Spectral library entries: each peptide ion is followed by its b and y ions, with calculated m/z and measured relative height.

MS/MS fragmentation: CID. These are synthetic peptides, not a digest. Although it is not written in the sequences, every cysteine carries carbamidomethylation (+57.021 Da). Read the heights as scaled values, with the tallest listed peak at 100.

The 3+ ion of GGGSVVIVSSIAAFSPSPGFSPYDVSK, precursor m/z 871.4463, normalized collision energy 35
333.2133 4 y3
358.1721 4 b5
448.2402 4 y4
457.2405 8 b6
471.7320 4 y8²⁺
500.2427 4 y9²⁺
548.7691 53 y10²⁺
570.3246 16 b7
592.2852 4 y11²⁺
611.3035 6 y5
640.8115 88 y12²⁺
669.3930 31 b8
684.3275 100 y13²⁺
708.3563 24 y6
756.4250 33 b9
757.8618 33 y14²⁺
793.3803 37 y15²⁺
795.3883 39 y7
828.8989 24 y16²⁺
843.4570 55 b10
885.4409 6 y17²⁺
928.9569 16 y18²⁺
942.4567 12 y8
956.5411 4 b11
972.4729 75 y19²⁺
999.4782 10 y9
1022.0071 22 y20²⁺
1027.5782 10 b12
1078.5492 39 y21²⁺
1096.5310 45 y10
1098.6154 22 b13
1128.0834 14 y22²⁺
1177.6176 6 y23²⁺
1183.5630 12 y11
1221.1335 6 y24²⁺
1245.6837 47 b14
1249.6443 2 y25²⁺
1280.6157 41 y12
1332.7158 16 b15
1367.6478 12 y13
1516.8005 14 b17

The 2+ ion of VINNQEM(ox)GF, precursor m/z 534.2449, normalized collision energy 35
166.0863 36 y1
213.1598 13 b2
223.1077 57 y2
327.2027 26 b3
370.1431 41 y3
441.2456 18 b4
499.1857 100 y4
569.3042 87 b5
627.2443 13 y5
698.3468 44 b6
741.2872 36 y6
845.3822 75 b7
855.3301 8 y7
902.4036 56 b8

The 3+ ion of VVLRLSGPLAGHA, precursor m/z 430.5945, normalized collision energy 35
199.1441 29 b2
227.1139 11 y2
283.1583 9 y6²⁺
284.1353 3 y3
312.2282 5 b3
334.7263 3 b6²⁺
355.1725 8 y4
363.2371 3 b7²⁺
411.7271 8 y9²⁺
468.2565 6 y5
489.7776 3 y10²⁺
503.8240 5 b10²⁺
532.3348 38 b11²⁺
546.3196 100 y11²⁺
565.3093 3 y6
595.8538 11 y12²⁺
622.3307 3 y7
668.4454 3 b6
725.4669 3 b7

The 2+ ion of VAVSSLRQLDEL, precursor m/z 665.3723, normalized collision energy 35
261.1445 5 y2
270.1812 5 b3
357.2133 4 b4
376.1714 15 y3
421.2481 1 b8²⁺
444.2453 4 b5
477.7902 7 b9²⁺
487.2693 2 y8²⁺
489.2555 6 y4
530.7853 3 y9²⁺
535.3036 23 b10²⁺
557.3293 9 b6
580.3195 28 y10²⁺
599.8250 100 b11²⁺
615.8381 6 y11²⁺
617.3141 15 y5
713.4304 22 b7
773.4152 25 y6
841.4890 17 b8
886.4993 13 y7
954.5731 75 b9
973.5313 12 y8
1060.5634 24 y9
1069.6000 40 b10
1159.6317 7 y10
1198.6426 7 b11

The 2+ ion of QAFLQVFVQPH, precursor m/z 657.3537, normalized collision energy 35
200.1030 2 b2
253.1295 35 y2
347.1714 16 b3
363.7003 29 y6²⁺
381.1881 33 y3
427.7296 4 y7²⁺
460.2554 12 b4
480.2565 28 y4
484.2716 3 y8²⁺
557.8058 8 y9²⁺
588.3140 14 b5
593.3244 7 y10²⁺
627.3250 100 y5
687.3824 19 b6
726.3933 55 y6
834.4509 14 b7
854.4519 40 y7
933.5193 46 b8
967.5359 21 y8
1061.5779 32 b9
1114.6044 17 y9
1158.6306 1 b10

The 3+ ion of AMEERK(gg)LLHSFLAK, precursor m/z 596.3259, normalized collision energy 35
203.0849 5 b2
218.1499 3 y2
239.6548 1 y4²⁺
331.2340 2 y3
332.1275 3 b3
351.7003 11 y6²⁺
408.2423 6 y7²⁺
430.2082 3 b6²⁺
461.1701 3 b4
464.7844 4 y8²⁺
478.3024 6 y4
486.7502 12 b7²⁺
543.2922 16 b8²⁺
565.3344 25 y5
585.8533 20 y9²⁺
611.8217 19 b9²⁺
617.2712 4 b5
655.3377 13 b10²⁺
663.9039 11 y10²⁺
702.3933 35 y6
728.8719 26 b11²⁺
785.4139 33 b12²⁺
792.9465 34 y12²⁺
815.4774 18 y7
820.9325 100 b13²⁺
858.4667 9 y13²⁺
859.4091 4 b6
928.5615 1 y8
972.4931 6 b7
1085.5771 6 b8

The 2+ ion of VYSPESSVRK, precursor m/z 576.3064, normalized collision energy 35
263.1390 13 b2
303.2139 1 y2
350.1711 13 b3
353.1981 2 y6²⁺
402.2823 37 y3
445.2405 100 y8²⁺
447.2238 2 b4
489.3144 4 y4
503.2536 3 b9²⁺
526.7722 16 y9²⁺
663.2985 1 b6
705.3890 5 y6
802.4418 44 y7
889.4738 30 y8
1005.5000 3 b9
1052.5371 1 y9

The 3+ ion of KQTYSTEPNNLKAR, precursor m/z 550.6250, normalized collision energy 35
175.1190 2 y1
246.1561 5 y2
257.1608 3 b2
301.1927 2 y5²⁺
358.2085 5 b3
374.2510 13 y3
406.7405 88 y7²⁺
419.7007 1 b7²⁺
471.2618 3 y8²⁺
487.3351 9 y4
521.2719 8 b4
525.2485 3 b9²⁺
565.3016 9 y10²⁺
582.2700 4 b10²⁺
601.3780 11 y5
608.3038 2 b5
638.8120 4 b11²⁺
646.8333 23 y11²⁺
697.3572 72 y12²⁺
702.8595 1 b12²⁺
709.3515 5 b6
715.4210 6 y6
738.3781 2 b13²⁺
761.3864 100 y13²⁺
812.4737 38 y7
838.3941 32 b7
941.5163 3 y8
1042.5640 2 y9
1049.4899 1 b9
1129.5961 3 y10